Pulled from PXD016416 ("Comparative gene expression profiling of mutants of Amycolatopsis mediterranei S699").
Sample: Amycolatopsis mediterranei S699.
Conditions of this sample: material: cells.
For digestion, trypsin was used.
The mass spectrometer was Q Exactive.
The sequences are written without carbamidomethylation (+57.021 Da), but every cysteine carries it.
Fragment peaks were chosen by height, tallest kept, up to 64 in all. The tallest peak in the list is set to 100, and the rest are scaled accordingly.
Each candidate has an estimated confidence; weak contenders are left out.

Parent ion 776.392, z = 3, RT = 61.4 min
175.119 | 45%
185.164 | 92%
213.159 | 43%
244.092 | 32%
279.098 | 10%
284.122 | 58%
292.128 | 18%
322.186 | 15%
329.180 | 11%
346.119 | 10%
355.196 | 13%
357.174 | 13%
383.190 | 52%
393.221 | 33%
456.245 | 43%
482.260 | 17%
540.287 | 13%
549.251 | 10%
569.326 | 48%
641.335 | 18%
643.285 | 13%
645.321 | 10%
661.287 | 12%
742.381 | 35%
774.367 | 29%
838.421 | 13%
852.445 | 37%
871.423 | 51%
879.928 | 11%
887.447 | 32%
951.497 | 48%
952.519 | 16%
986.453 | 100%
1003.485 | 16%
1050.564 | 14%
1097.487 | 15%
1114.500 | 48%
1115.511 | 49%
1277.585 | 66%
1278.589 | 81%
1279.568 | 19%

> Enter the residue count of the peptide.
Peptide length = 21 residues.

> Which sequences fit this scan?
IVGGEIPADVVYQDETTFAFR, probability 0.99

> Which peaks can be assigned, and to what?
- 175.119: y1
- 322.186: y2
- 393.221: y3
- 540.287: y4
- 641.335: y5
- 742.381: y6
- 871.423: y7
- 986.453: y8
- 1114.500: y9
- 1277.585: y10
- 879.928: y15^2
- 213.159: b2
- 456.245: b5
- 569.326: b6
- 852.445: b9
- 951.497: b10
- 1050.564: b11
- 1097.487: y9-NH3
- 549.251: y9-NH3^2
- 185.164: a2
- 244.092: internal QD
- 284.122: internal PAD
- 292.128: internal YQ
- 357.174: internal GGEI
- 383.190: internal PADV
- 482.260: internal PADVV
- 645.321: internal PADVVY
- 1115.511: y9 iso1
- 1278.589: y10 iso1